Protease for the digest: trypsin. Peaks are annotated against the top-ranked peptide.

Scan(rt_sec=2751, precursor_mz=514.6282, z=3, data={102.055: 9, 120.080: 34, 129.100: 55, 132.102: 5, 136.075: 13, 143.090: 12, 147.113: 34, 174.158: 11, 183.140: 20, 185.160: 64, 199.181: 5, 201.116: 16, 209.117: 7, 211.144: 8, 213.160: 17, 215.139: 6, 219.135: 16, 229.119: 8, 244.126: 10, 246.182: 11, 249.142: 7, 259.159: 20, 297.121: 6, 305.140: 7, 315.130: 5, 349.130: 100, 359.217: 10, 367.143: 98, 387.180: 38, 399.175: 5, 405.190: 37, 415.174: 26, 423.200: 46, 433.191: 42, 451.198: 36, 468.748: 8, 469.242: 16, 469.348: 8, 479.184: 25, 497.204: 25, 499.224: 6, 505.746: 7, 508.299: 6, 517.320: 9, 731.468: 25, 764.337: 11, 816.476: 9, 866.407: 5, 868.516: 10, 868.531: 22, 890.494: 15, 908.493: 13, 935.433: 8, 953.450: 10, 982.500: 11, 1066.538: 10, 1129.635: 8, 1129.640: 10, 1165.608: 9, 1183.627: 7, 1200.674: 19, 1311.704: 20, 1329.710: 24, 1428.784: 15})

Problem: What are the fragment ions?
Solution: {"y1": 147.113, "y2": 246.182, "y7": 731.468, "y8": 868.531, "y9²⁺": 508.299, "y10": 1129.635, "y11": 1200.674, "y12": 1329.710, "y13": 1428.784, "b2": 213.160, "y4-NH3²⁺": 215.139, "y12-H2O": 1311.704, "b11-H2O": 1165.608, "internal-EAN-H2O": 297.121, "internal-EAN": 315.130, "internal-NFH": 399.175, "Imm-E": 102.055, "Imm-F": 120.080}

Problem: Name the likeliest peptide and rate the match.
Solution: IVEANFHALTSLVK
Probability correct: 99%

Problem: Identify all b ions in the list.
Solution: b2.